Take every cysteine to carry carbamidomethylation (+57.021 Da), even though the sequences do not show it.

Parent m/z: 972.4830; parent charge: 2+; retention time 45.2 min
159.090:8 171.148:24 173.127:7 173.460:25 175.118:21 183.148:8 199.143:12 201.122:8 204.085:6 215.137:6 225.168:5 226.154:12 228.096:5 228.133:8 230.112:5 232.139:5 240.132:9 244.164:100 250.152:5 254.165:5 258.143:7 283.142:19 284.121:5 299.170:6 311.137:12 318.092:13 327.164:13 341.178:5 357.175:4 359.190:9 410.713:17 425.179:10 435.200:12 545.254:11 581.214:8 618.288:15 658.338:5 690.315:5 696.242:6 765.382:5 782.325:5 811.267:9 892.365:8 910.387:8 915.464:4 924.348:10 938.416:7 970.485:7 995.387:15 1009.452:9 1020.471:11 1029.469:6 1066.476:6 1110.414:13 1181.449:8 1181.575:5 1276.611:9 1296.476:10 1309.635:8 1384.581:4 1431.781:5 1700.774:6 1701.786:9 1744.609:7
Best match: YFNPIGAHESGLIGEDPK
Confidence: high, 99%
Elemental formula: C88H130N22O28
Monoisotopic mass: 1942.9425 Da
Error: +4.6 ppm
Share of listed intensity explained: 38%
Cleavages seen: 9 of 17
Measured neutral mass: 1942.951 Da
Order not shown by the fragments: Y1-F2, P4-I5, G6-A7, H8-E9, S10-L12, G14-E15, P17-K18
Peak assignments:
159.090 8 n/a
171.148 24 n/a
173.127 7 n/a
173.460 25 n/a
175.118 21 n/a
183.148 8 n/a
199.143 12 n/a
201.122 8 n/a
204.085 6 n/a
215.137 6 n/a
225.168 5 n/a
226.154 12 y2-H2O
228.096 5 n/a
228.133 8 n/a
230.112 5 n/a
232.139 5 n/a
240.132 9 int SGL-H2O
244.164 100 y2
250.152 5 n/a
254.165 5 n/a
258.143 7 int SGL
283.142 19 a2
284.121 5 n/a
299.170 6 n/a
311.137 12 b2
318.092 13 n/a
327.164 13 n/a
341.178 5 y3-H2O
357.175 4 n/a
359.190 9 y3
410.713 17 n/a
425.179 10 b3
435.200 12 n/a
545.254 11 y5
581.214 8 n/a
618.288 15 b5-NH3
658.338 5 y6
690.315 5 n/a
696.242 6 n/a
765.382 5 n/a
782.325 5 n/a
811.267 9 n/a
892.365 8 n/a
910.387 8 n/a
915.464 4 y9
924.348 10 n/a
938.416 7 n/a
970.485 7 n/a
995.387 15 n/a
1009.452 9 n/a
1020.471 11 n/a
1029.469 6 b9
1066.476 6 n/a
1110.414 13 n/a
1181.449 8 n/a
1181.575 5 y11
1276.611 9 n/a
1296.476 10 n/a
1309.635 8 y13
1384.581 4 n/a
1431.781 5 n/a
1700.774 6 b16
1701.786 9 b16 isotope
1744.609 7 n/a

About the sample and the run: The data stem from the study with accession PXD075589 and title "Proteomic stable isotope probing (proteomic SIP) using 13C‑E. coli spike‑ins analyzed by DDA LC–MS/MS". Sample details: organism: mouse gut microbiome with Escherichia coli spike-in; material: feces peptides spiked with E. coli peptides; treatment: 13C-labeled E. coli peptide spike-in; dose: 50 atom% 13C. Digestion of the proteins employed trypsin. Which instrument and fragmentation? Orbitrap Fusion and HCD.